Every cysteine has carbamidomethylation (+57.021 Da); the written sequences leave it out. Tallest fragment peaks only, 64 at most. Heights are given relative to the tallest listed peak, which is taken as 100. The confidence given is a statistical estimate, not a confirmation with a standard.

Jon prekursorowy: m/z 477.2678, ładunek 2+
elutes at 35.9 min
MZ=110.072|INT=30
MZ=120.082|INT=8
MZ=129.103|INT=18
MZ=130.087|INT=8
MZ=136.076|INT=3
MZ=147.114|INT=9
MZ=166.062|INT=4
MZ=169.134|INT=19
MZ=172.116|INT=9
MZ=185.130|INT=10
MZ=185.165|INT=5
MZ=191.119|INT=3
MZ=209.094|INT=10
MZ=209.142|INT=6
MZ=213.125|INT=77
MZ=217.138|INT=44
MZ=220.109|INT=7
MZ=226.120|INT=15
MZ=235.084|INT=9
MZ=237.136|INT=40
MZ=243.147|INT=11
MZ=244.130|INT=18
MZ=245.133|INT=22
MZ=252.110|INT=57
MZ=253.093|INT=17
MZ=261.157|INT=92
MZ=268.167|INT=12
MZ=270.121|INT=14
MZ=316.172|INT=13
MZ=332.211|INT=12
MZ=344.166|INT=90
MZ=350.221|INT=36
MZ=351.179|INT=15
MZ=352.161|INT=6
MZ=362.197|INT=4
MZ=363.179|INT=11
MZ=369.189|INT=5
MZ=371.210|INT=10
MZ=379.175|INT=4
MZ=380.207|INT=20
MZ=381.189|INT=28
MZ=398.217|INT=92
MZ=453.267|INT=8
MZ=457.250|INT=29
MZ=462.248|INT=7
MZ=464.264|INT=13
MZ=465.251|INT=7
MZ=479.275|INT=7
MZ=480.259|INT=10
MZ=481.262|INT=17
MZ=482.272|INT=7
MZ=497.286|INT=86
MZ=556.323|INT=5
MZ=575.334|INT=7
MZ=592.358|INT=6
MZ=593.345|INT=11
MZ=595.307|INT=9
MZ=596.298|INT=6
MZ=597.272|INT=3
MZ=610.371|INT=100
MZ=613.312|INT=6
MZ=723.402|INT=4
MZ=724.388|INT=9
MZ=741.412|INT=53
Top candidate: (+42.01)-GLMLVHNK 0.99
Modified residues: acetylation on the N-terminus | Formula: C42H72N12O11S | Theoretical neutral mass: 952.5164 Da | Error: +4.8 ppm | Matched intensity: 81% | Bonds covered: 6 of 7 | Source protein: Glucosamine-6-phosphate deaminase 1 (GNPDA1, P46926) | Observed mass: 952.521 Da | Order not shown by the fragments: G1-L2
Matched peaks: 110.072 [H immonium], 129.103 [y1-H2O], 130.087 [y1-NH3], 147.114 [y1], 185.130 [a2], 209.142 [internal VH-CO], 213.125 [b2], 217.138 [internal LM-CO], 237.136 [internal VH], 243.147 [y2-H2O], 244.130 [y2-NH3], 245.133 [internal LM], 252.110 [internal HN], 261.157 [y2], 316.172 [a3], 344.166 [b3], 350.221 [internal LVH], 351.179 [internal VHN], 371.210 [y6 2+], 380.207 [y3-H2O], 381.189 [y3-NH3], 398.217 [y3], 457.250 [b4], 464.264 [internal LVHN], 479.275 [y4-H2O], 480.259 [y4-NH3], 481.262 [internal MLVH], 497.286 [y4], 556.323 [b5], 593.345 [y5-NH3], 610.371 [y5], 724.388 [y6-NH3], 741.412 [y6]

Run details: The material is from Homo sapiens. Protein digestion was performed with trypsin. The spectra were recorded with HCD fragmentation.